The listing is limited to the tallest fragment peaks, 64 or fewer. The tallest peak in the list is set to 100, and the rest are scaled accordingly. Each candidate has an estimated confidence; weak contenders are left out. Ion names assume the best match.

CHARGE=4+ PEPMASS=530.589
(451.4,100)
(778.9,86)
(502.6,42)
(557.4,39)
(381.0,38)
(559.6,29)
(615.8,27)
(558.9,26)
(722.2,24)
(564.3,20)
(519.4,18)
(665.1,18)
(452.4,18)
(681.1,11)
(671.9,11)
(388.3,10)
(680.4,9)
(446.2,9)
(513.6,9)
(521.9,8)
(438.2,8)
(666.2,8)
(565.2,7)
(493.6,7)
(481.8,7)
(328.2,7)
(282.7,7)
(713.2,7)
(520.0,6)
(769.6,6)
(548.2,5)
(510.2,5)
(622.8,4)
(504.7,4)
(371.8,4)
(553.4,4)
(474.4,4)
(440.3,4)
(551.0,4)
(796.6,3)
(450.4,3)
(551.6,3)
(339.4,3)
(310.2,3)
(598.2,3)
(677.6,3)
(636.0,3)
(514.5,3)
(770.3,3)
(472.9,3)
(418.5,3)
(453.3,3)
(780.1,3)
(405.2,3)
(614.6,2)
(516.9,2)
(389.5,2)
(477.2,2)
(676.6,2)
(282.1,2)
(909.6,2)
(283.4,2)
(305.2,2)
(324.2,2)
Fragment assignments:
451.4	y1 +K[+304.2071]
564.3	y2 +L
677.6	y3 +L
680.4	y9²⁺
328.2	b3 +[+42.0106]-ATL
381.0	b4²⁺ +K[+304.2071]
438.2	b5²⁺ +D
615.8	b8²⁺ +QLI
665.1	b9²⁺ +V
722.2	b10²⁺ +N
778.9	b11²⁺ +L
502.6	y6²⁺ or b6²⁺
558.9	b7²⁺ or y7²⁺
671.9	y9-NH3²⁺ or y9-H2O²⁺
452.4	y1 isotope
565.2	y2 isotope
Interpretation: [+42.0106]-ATLK[+304.2071]DQLIVNLLK[+304.2071] (confident, 99%)
Mods: acetylation on the N-terminus, a TMTpro tag on K4 and a TMTpro tag on K13; Molecular formula: C85[13C]14H173N19[15N]4O26; Calculated monoisotopic mass: 2118.3273 Da; Share of listed intensity explained: 61%; Backbone bonds with an ion: 8 of 12; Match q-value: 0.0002; Protein: L-lactate dehydrogenase A chain (Ldha, P06151); Location: 2-14; Neutral mass: 2118.327 Da; Order taken from the database: A1-L3, Q6-I8

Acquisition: Species: Mus musculus. Experimental condition: material: retina; mixed conditions: nine mouse strains at 4, 12 and 18 months, both sexes, plus pooled carrier channel. The digesting enzyme was trypsin. Spectra were acquired by CID fragmentation; the instrument was Orbitrap Eclipse. Fragment m/z values are accurate only to about 0.5.